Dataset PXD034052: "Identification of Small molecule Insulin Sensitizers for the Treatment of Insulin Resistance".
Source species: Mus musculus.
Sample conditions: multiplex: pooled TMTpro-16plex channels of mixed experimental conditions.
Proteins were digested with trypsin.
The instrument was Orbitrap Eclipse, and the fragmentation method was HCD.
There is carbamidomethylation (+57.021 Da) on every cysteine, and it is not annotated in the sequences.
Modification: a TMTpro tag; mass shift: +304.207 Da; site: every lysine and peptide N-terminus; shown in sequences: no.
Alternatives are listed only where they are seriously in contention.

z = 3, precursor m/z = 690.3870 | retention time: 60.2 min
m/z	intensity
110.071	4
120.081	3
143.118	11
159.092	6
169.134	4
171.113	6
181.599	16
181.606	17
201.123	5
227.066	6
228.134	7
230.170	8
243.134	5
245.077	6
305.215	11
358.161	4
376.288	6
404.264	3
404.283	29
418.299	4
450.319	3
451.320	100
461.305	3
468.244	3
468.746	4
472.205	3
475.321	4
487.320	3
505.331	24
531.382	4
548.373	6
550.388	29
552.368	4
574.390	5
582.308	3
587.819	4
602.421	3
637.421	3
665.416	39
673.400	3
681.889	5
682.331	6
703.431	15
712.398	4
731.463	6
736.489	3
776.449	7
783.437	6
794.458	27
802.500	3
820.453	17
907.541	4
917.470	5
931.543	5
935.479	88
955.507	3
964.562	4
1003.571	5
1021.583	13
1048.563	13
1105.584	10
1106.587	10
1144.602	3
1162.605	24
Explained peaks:
| m/z | ion |
|---|---|
| 451.320 | y1+ |
| 550.388 | y2+ |
| 665.416 | y3+ |
| 794.458 | y4+ |
| 907.541 | y5+ |
| 964.562 | y6+ |
| 1021.583 | y7+ |
| 404.283 | b1+ |
| 505.331 | b2+ |
| 820.453 | b4+ |
| 935.479 | b5+ |
| 1048.563 | b6+ |
| 1105.584 | b7+ |
| 1162.605 | b8+ |
| 776.449 | y4-H2O+ |
| 1003.571 | y7-H2O+ |
| 487.320 | b2-H2O+ |
| 673.400 | b3-H2O+ |
| 917.470 | b5-H2O+ |
| 1144.602 | b8-H2O+ |
| 376.288 | a1+ |
| 143.118 | int(IG-CO) |
| 171.113 | int(IG) |
| 227.066 | int(ED-H2O) |
| 228.134 | int(IGG) |
| 243.134 | int(LE) |
| 245.077 | int(ED) |
| 358.161 | int(EDI) |
| 159.092 | imm. W |
| 305.215 | intact tag |
| 1106.587 | b7+ 13C |
Potential peptides:
1. VTWEDIGGLEDVK 99%
Elemental formula: C81[13C]14H151N17[15N]4O29; Explained intensity: 75%; Bonds covered: 11 of 12; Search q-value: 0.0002; Protein: Transitional endoplasmic reticulum ATPase (Vcp, Q01853); Specificity: one end was not made by the enzyme